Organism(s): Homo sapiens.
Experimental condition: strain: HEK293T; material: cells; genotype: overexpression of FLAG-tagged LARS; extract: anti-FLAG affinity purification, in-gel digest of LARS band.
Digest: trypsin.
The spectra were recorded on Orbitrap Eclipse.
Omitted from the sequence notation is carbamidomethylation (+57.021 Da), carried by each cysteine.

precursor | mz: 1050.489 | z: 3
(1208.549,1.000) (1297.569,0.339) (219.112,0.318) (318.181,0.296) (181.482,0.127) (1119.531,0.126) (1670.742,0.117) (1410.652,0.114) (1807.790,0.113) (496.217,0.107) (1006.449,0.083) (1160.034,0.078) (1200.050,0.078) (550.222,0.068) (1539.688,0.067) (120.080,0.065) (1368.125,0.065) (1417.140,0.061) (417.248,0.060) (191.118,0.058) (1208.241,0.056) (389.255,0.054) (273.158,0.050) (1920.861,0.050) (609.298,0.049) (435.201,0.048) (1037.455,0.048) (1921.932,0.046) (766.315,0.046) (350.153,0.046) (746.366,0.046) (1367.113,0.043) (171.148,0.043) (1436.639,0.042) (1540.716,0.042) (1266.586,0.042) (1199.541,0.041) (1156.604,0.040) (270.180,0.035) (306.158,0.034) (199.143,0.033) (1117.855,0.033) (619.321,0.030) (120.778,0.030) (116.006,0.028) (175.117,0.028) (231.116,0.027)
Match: FAVVMADPPWDIHMELPYGTLTDDEMR
Assignment confidence: 99%
Monoisotopic mass: 3148.4344 Da | Backbone bonds with an ion: 17 of 26 | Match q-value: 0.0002 | Organism: Homo sapiens | Precursor neutral mass: 3148.445 Da
Peak annotations:
175.117 y1
306.158 y2
435.201 y3
550.222 y4
1037.455 y9
1297.569 y11
1410.652 y12
1539.688 y13
1670.742 y14
1807.790 y15
1920.861 y16
1160.034 y19++
1208.549 y20++
1367.113 y23++
219.112 b2
318.181 b3
417.248 b4
619.321 b6
1199.541 y20-H2O++
191.118 a2
389.255 a4
171.148 internal VV-CO
199.143 internal VV
231.116 internal VM
270.180 internal AVV
496.217 internal DPPW
609.298 internal PPWDI
120.080 imm. F
1200.050 y20-H2O++ M+1